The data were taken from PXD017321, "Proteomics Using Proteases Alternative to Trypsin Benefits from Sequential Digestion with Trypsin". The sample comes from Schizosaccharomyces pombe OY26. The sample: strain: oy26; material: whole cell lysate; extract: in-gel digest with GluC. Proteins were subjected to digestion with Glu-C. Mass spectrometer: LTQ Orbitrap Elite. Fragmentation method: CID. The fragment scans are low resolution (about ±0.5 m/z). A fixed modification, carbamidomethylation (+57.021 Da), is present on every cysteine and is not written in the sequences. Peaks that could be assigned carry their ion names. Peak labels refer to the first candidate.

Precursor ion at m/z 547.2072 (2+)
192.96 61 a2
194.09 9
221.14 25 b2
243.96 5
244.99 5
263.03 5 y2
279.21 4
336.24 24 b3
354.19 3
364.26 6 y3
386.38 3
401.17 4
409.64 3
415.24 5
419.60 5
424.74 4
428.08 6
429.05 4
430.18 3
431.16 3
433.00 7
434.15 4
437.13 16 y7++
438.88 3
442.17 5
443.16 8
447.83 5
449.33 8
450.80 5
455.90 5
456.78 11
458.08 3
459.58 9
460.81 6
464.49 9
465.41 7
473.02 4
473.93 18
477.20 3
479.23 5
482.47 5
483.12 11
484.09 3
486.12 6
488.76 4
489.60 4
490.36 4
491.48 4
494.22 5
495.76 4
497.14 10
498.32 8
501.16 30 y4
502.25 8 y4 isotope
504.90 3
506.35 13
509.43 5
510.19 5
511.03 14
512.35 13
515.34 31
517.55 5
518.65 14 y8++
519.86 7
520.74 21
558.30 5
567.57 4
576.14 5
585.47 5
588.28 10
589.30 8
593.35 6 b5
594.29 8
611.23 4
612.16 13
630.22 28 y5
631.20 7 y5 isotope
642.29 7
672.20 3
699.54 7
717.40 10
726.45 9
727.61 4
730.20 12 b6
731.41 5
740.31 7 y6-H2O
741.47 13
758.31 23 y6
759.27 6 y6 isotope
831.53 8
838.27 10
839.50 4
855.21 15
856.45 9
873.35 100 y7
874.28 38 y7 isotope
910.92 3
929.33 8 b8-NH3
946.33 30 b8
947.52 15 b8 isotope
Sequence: GYDQEHTDE
Match probability: 0.99
Modified residues: none
Molecular formula: C44H60N12O21
Calculated monoisotopic mass: 1092.3996 Da
Mass error: +0.2 ppm
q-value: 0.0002
Protein's organism: Schizosaccharomyces pombe
Precursor neutral mass: 1092.400 Da